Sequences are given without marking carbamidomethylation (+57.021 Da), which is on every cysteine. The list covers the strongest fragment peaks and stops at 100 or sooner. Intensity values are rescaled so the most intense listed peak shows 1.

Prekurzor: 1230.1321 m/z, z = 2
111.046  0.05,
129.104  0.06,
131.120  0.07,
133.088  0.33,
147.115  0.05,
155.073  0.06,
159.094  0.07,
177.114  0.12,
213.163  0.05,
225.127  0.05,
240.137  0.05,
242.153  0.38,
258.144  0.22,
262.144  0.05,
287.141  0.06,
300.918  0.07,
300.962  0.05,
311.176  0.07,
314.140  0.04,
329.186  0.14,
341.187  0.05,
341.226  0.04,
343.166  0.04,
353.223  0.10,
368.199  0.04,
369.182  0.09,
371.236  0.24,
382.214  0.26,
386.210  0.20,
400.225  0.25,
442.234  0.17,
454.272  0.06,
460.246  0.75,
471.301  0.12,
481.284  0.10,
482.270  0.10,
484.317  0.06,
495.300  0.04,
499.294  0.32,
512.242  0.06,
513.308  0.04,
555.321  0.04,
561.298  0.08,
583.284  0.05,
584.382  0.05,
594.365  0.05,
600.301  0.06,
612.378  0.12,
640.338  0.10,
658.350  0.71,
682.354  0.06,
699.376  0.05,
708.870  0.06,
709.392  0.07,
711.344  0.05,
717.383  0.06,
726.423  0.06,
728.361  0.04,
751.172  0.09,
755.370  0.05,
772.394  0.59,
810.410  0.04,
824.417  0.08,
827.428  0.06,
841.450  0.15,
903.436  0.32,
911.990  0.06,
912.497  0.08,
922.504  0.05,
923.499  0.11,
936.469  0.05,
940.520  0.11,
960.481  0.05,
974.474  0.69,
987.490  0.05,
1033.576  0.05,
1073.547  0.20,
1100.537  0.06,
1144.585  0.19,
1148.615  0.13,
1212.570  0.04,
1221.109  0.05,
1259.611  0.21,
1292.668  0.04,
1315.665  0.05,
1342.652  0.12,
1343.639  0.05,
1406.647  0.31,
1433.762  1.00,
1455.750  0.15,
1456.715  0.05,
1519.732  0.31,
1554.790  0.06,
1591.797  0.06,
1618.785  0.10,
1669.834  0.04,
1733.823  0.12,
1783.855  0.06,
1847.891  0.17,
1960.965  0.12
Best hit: IQSAVLNDVIM(+15.99)DAVAMNPTPTDK, secure
Mods: oxidation on M11; Intensity explained: 66%; Precursor neutral mass: 2458.250 Da; Order not fixed by the main ion series: I1-Q2, P20-T21
Matched peaks:
129.104 y1-H2O
147.115 y1
213.163 int. VL
225.127 b2-NH3
242.153 b2
262.144 y2
287.141 int. QSA
311.176 b3-H2O
314.140 int. PTD
329.186 b3
343.166 int. LND
371.236 int. SAVL
382.214 b4-H2O
386.210 int. QSAV
400.225 b4
442.234 y4-H2O
460.246 y4
471.301 a5
481.284 b5-H2O
482.270 b5-NH3
499.294 b5
512.242 int. PTPTD
561.298 y5
584.382 a6
594.365 b6-H2O
612.378 b6
640.338 y6-H2O
658.350 y6
709.392 b7-NH3
726.423 b7
755.370 y7-NH3
772.394 y7
841.450 b8
903.436 y8
922.504 b9-H2O
923.499 b9-NH3
940.520 b9
974.474 y9
1073.547 y10
1144.585 y11
1259.611 y12
1315.665 b12
1342.652 y13-CH4SO
1406.647 y13
1519.732 y14
1669.834 y16-CH4SO
1733.823 y16
1847.891 y17
1960.965 y18

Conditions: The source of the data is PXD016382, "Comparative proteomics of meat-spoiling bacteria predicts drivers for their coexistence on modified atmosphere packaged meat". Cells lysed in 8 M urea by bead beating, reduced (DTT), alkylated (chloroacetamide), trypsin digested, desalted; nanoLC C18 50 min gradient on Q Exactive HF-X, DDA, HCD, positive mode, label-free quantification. Experimental condition: material: bacterial cells; medium: meat simulation medium; time: exponential growth phase. Digested with trypsin. MS2 spectra: HCD, acquired on Q Exactive HF-X.